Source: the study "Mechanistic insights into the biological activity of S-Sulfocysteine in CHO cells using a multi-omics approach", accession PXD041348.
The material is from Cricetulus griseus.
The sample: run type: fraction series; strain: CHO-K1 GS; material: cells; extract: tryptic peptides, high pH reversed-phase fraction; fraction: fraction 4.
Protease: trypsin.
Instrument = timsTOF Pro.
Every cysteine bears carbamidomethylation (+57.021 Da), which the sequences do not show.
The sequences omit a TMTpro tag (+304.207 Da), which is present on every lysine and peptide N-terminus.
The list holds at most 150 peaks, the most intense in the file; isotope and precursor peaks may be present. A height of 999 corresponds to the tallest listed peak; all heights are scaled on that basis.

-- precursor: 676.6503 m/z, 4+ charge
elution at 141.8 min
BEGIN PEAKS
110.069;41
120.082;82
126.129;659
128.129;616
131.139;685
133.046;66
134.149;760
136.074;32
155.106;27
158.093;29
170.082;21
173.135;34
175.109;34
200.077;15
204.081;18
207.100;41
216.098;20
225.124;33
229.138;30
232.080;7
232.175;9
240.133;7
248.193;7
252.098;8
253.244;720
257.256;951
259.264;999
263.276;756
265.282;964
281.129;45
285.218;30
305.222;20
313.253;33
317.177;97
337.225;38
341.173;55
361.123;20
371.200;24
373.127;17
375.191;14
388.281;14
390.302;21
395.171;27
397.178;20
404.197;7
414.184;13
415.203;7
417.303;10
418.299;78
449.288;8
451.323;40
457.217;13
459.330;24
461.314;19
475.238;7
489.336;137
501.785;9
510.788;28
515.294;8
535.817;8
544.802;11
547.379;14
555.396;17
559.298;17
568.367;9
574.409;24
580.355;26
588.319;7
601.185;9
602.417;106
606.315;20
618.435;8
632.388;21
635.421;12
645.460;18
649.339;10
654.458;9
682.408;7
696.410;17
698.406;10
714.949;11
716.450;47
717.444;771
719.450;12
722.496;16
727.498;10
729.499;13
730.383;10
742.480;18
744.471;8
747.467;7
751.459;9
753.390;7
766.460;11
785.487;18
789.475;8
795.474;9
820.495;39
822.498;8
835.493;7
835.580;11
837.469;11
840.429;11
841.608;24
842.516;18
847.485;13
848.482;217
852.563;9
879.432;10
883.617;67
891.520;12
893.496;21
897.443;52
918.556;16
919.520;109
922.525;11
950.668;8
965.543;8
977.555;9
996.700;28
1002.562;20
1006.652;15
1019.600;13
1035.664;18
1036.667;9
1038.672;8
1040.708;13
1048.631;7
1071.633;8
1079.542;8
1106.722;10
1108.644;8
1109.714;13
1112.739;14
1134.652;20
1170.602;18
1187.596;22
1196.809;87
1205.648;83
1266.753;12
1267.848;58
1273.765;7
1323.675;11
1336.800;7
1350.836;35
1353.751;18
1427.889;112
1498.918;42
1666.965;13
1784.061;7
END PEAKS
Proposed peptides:
#1 LALDMATNAACASLLKK 0.99
PTMs: only the fixed ones; Explained intensity: 42%; Protein match: Osteoclast-stimulating factor 1 (Ostf1, G3ICW1); Residues: 175-191; Taxon: Cricetulus griseus; Observed mass: 2702.572 Da; Residues whose order the peaks leave open: T7-N8
Ions assigned:
717.444,b(4)
134.149,reporter ion
131.139,reporter ion
126.129,reporter ion
128.129,reporter ion
848.482,b(5)
489.336,b(2)
1427.889,y(7)
919.520,b(6)
602.417,b(3)
1196.809,y(5)
1205.648,b(9)
418.299,b(1)
883.617,y(2)
1267.848,y(6)
1498.918,y(8)
451.323,y(1)
996.700,y(3)
390.302,a(1)
1002.562,b(7)-H2O
785.487,y(9)^2
555.396,y(4)^2
1666.965,y(10)-NH3
891.520,a(6)